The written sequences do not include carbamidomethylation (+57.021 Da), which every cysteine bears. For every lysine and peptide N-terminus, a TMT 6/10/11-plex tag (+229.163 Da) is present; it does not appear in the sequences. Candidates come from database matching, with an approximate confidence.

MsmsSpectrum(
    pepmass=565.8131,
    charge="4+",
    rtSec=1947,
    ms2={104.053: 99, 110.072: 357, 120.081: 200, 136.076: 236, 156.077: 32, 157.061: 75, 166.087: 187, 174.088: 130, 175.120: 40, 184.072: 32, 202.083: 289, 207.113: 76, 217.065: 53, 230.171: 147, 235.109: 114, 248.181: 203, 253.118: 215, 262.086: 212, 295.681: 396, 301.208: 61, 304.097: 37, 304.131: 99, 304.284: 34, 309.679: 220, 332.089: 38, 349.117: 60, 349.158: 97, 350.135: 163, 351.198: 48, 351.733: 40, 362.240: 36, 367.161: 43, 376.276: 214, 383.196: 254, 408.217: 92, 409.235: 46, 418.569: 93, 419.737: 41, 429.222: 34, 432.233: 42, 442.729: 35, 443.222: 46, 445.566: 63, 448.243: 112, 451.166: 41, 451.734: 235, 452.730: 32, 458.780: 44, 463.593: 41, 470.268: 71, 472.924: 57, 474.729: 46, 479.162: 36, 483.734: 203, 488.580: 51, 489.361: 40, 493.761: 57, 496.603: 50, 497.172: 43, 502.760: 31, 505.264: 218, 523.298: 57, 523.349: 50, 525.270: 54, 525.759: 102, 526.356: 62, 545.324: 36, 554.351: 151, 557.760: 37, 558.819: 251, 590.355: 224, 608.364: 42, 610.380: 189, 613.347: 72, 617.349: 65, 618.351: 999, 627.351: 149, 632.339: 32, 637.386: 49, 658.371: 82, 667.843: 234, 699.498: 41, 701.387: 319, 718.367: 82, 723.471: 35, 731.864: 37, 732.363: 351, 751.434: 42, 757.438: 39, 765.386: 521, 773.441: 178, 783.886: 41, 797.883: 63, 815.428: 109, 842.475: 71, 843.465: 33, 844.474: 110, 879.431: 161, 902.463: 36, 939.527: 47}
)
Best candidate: KDVDEAHYAYSFK
Conf.: 0.99
PTMs: only the fixed ones | Calculated monoisotopic mass: 2259.2144 Da | Precursor mass error: +3.9 ppm | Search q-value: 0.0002 | Neutral mass: 2259.223 Da
Labelled peaks: 376.28 = y1; 523.35 = y2; 610.38 = y3; 773.44 = y4; 844.47 = y5; 351.73 = b2²⁺; 458.78 = b4²⁺; 523.30 = b5²⁺; 558.82 = b6²⁺; 627.35 = b7²⁺; 418.57 = b7³⁺; 472.92 = b8³⁺; 496.60 = b9³⁺; 618.35 = b7-H2O²⁺; 110.07 = H immonium; 120.08 = F immonium; 136.08 = Y immonium; 230.17 = intact tag

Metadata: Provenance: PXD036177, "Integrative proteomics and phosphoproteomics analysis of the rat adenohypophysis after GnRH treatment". Species sampled: Rattus norvegicus. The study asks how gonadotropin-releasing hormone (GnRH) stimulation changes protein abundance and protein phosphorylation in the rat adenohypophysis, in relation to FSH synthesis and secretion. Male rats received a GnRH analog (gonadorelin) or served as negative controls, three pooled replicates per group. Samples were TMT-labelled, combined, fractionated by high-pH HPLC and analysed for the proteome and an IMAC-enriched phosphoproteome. Experimental condition: material: adenohypophysis; multiplexed conditions: negative control and GnRH (gonadorelin) treated. Protease used: trypsin. Fragment spectra were generated by HCD and measured on Q Exactive HF.